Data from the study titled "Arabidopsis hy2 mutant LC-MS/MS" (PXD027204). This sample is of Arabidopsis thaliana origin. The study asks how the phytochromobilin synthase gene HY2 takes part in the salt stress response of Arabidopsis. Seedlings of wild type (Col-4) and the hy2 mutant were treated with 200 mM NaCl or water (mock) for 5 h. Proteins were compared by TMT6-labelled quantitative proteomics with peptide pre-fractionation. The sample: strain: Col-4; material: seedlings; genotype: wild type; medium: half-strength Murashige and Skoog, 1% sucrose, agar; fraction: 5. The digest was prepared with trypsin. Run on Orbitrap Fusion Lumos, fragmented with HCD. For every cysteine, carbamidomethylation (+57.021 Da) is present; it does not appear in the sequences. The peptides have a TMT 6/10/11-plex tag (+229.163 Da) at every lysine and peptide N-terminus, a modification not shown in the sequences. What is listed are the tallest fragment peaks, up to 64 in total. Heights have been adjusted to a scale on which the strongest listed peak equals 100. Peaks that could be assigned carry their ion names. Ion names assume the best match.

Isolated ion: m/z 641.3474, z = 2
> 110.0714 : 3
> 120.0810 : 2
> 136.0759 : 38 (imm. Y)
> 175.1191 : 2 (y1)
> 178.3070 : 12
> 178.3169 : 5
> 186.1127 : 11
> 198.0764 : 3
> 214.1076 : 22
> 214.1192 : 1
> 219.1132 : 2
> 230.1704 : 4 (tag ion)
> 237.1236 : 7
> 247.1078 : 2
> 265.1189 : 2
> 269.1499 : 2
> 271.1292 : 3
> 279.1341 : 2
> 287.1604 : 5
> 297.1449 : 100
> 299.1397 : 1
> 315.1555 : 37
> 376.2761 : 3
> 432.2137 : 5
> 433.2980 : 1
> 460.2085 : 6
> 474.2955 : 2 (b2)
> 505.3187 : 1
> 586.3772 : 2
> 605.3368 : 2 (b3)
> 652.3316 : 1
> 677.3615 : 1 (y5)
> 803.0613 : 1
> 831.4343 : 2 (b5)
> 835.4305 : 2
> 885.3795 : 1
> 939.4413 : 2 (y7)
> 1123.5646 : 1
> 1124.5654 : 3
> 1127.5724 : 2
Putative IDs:
* LMMPEYLR: 98%
Mods: only the fixed ones; Molecular formula: C55[13C]4H97N12[15N]O14S2; Matched intensity: 17%; Cleavages seen: 5 of 7; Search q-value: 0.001; Order not fixed by the main ion series: P4-E5, Y6-L7